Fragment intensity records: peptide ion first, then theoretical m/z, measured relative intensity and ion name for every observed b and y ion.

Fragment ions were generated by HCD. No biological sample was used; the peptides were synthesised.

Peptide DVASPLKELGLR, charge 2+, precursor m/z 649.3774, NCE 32
(175.119,10) y1
(215.103,45) b2
(286.140,35) b3
(345.224,5) y3
(358.227,4) y6^2
(373.172,10) b4
(414.769,2) y7^2
(458.309,12) y4
(463.295,52) y8^2
(506.811,37) y9^2
(542.330,25) y10^2
(587.351,19) y5
(591.864,10) y11^2
(715.446,25) y6
(828.530,15) y7
(840.446,3) b8
(925.583,100) y8
(1012.615,33) y9
(1083.652,34) y10

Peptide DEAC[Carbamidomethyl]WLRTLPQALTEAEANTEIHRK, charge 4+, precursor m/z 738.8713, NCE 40
(147.113,25) y1
(245.077,100) b2
(303.214,20) y2
(316.114,24) b3
(392.227,4) y6^2
(440.273,27) y3
(449.249,7) y7^2
(466.208,8) b7^2
(476.145,6) b4
(484.767,10) y8^2
(516.732,4) b8^2
(528.278,5) y14^3
(549.289,7) y9^2
(553.357,28) y4
(584.807,15) y10^2
(649.328,11) y11^2
(682.399,19) y5
(699.852,17) y12^2
(721.348,4) b12^2
(756.394,8) y13^2
(783.447,22) y6
(791.913,10) y14^2
(897.490,29) y7
(904.469,15) y16^2
(931.409,11) b7
(968.527,38) y8
(1032.457,20) b8
(1097.570,29) y9
(1145.541,19) b9
(1168.607,20) y10
(1297.650,12) y11
(1398.697,14) y12

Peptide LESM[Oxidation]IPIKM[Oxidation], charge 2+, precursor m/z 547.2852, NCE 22
(166.053,20) y1
(243.134,51) b2
(294.148,24) y2
(330.166,5) b3
(407.232,2) y3
(426.222,30) y7^2
(477.201,18) b4
(490.743,5) y8^2
(504.285,100) y4
(590.285,42) b5
(617.369,17) y5
(687.338,3) b6
(764.404,8) y6
(800.422,15) b7
(851.437,89) y7
(928.517,11) b8
(980.479,13) y8

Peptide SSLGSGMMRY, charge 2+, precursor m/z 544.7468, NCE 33
(175.071,10) b2
(182.081,5) y1
(338.182,3) y2
(345.177,2) b4
(457.715,1) y8^2
(469.223,6) y3
(600.263,5) y4
(620.271,3) b7
(657.285,23) y5
(744.317,27) y6
(801.338,100) y7
(914.422,20) y8
(1001.454,2) y9